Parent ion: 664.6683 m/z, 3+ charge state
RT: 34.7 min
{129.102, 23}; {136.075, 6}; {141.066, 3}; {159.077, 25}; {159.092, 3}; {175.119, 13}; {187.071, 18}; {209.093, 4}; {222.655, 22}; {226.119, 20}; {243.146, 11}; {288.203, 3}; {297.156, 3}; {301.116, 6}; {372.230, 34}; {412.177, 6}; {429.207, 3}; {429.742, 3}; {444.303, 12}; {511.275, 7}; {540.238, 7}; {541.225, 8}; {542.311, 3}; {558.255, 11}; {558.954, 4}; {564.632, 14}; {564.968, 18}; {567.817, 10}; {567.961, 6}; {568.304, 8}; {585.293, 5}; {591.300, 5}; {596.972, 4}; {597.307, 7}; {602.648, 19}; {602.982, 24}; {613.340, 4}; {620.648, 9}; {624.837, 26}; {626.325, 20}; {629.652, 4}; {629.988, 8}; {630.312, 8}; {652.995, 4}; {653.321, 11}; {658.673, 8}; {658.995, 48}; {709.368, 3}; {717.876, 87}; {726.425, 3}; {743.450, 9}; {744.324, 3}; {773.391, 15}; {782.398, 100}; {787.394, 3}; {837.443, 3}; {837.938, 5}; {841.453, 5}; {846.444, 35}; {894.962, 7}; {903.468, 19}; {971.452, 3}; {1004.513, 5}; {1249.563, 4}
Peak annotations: 175.119: y1; 288.203: y2; 444.303: y3; 222.655: y3++; 743.450: y6; 372.230: y6++; 429.742: y7++; 511.275: y8++; 567.817: y9++; 624.837: y10++; 717.876: y11++; 782.398: y12++; 846.444: y13++; 564.632: y13+++; 903.468: y14++; 602.648: y14+++; 626.325: y15+++; 187.071: b2; 301.116: b3; 429.207: b4; 558.255: b5; 744.324: b6; 971.452: b8; 613.340: y5-NH3; 726.425: y6-NH3; 841.453: y7-NH3; 1004.513: y8-NH3; 709.368: y11-NH3++; 773.391: y12-H2O++; 837.443: y13-H2O++; 837.938: y13-NH3++; 894.962: y14-NH3++; 412.177: b4-NH3; 540.238: b5-H2O; 541.225: b5-NH3; 159.077: a2; 658.995: parent-NH3+++; 243.146: int NK; 136.075: imm. Y; 159.092: imm. W; 564.968: y13+++ M+1; 602.982: y14+++ M+1
Best match: DANKEWNLYDLADRIR (99%)
Modifications: none
Elemental formula: C87H134N26O28
Monoisotopic mass: 1990.9861 Da
Precursor mass error: -1.5 ppm
Cleavages seen: 13 of 15
Protein: Glutamate decarboxylase (CPZ25_017700, A0A4P9CDW7)
Residues: 386-401
Taxon: Eubacterium maltosivorans
Observed mass: 1990.983 Da

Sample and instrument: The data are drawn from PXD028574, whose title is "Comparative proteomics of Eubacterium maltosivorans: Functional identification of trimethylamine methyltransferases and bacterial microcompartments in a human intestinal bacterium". The sample was prepared from Eubacterium maltosivorans. Protein digestion was performed with trypsin. Peptides were fragmented with HCD and the spectra were recorded on Orbitrap Exploris 480.